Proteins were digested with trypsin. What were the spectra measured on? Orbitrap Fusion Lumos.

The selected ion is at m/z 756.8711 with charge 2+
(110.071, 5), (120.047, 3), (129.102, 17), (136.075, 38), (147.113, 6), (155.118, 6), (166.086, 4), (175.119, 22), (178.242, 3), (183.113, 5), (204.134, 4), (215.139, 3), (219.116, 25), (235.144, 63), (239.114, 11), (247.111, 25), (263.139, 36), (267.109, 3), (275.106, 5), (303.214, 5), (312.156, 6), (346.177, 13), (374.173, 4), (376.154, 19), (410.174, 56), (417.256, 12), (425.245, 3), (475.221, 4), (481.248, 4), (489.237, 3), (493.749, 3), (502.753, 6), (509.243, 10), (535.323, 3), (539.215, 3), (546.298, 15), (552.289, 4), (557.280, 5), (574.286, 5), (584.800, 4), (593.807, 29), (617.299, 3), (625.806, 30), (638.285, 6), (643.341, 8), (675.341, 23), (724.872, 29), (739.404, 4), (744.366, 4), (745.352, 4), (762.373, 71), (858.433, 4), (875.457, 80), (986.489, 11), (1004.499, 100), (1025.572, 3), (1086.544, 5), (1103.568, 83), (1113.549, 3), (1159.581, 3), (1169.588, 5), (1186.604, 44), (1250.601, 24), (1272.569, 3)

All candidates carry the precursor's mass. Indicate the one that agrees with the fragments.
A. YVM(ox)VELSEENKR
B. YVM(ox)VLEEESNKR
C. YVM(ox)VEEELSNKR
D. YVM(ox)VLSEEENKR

A
b and y ions with a match: 17 for A, 14 for B, 15 for C and 14 for D.

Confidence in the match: 99%
Assignments: {"1004.499": "y8", "1103.568": "y9", "875.457": "y7", "762.373": "y6", "235.144": "a2", "410.174": "b3", "1186.604": "y10-64", "136.075": "imm. Y", "263.139": "b2", "625.806": "y10^2", "724.872": "p-64^2", "593.807": "y10-64^2", "247.111": "internal VM(ox)", "219.116": "internal VM(ox)-28", "1250.601": "y10", "675.341": "y5", "175.119": "y1", "376.154": "internal M(ox)VE", "546.298": "y4", "346.177": "b3-64", "417.256": "y3", "986.489": "y8-18", "509.243": "b4", "638.285": "b5", "502.753": "y8^2", "574.286": "b5-64", "303.214": "y2", "1086.544": "y9-17", "475.221": "internal VM(ox)VE", "481.248": "a4", "745.352": "y6-17", "744.366": "y6-18", "552.289": "y9^2", "858.433": "y7-17", "489.237": "internal M(ox)VEL", "493.749": "y8-18^2"}